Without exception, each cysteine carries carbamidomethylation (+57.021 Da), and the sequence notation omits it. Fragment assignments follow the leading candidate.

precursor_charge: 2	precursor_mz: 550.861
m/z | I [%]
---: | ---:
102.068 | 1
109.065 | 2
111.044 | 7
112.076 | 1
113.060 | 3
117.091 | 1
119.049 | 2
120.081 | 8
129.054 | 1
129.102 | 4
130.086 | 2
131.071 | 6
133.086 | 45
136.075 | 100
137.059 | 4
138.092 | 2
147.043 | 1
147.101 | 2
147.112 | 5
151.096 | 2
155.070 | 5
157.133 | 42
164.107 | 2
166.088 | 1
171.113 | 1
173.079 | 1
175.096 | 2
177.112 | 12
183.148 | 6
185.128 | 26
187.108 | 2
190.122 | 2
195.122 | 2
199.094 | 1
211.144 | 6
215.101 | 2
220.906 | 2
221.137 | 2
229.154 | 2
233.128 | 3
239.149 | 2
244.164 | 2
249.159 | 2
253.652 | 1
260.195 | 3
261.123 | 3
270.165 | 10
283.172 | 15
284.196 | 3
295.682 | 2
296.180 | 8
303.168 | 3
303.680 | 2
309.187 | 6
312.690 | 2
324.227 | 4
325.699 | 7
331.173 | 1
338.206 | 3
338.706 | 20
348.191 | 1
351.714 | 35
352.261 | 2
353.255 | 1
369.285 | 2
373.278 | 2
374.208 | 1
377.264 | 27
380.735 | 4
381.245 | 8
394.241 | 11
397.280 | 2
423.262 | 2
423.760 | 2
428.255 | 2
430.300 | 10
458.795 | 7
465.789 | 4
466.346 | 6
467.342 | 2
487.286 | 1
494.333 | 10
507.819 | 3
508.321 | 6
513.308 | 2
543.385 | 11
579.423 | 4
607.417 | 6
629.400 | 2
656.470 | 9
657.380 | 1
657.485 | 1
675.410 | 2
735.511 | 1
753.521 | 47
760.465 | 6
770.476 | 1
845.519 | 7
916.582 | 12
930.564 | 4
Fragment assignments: 129.102 (y(1)-H2O), 130.086 (y(1)-NH3), 136.075 (Y immonium), 147.112 (y(1)), 157.133 (a(2)), 171.113 (internal LG), 183.148 (internal PL-CO), 185.128 (b(2)), 211.144 (internal PL), 233.128 (internal YP-CO), 260.195 (y(2)), 261.123 (internal YP), 284.196 (internal LLG), 324.227 (internal PLL), 348.191 (b(3)), 373.278 (y(3)), 374.208 (internal LYP), 377.264 (y(7)++), 397.280 (internal LLGL), 430.300 (y(4)), 458.795 (y(8)++), 494.333 (internal PLLGL), 543.385 (y(5)), 607.417 (internal PLLGLL), 656.470 (y(6)), 753.521 (y(7)), 916.582 (y(8))
Possible peptides:
- ALYPLLGLLK | high, 99%
Modifications: none; Molecular formula: C55H93N11O12; Theoretical neutral mass: 1099.7005 Da; Explained intensity: 52%; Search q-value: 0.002; Source protein: Probable cinnamyl alcohol dehydrogenase 9 (CAD9, P42734); Location: 260-269; Organism: Arabidopsis thaliana; Precursor neutral mass: 1099.707 Da; Peptide ends: one end was not made by the enzyme; Stretches of unproven order: A1-L2

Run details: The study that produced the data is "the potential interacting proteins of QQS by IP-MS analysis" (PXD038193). The specimen is from Arabidopsis thaliana. Recorded for this sample: material: anthers; time: flower stage 12-15; genotype: wild type; extract: anti-FLAG immunoprecipitation. Digestion enzyme: trypsin. Instrument: LTQ (fragmentation by HCD).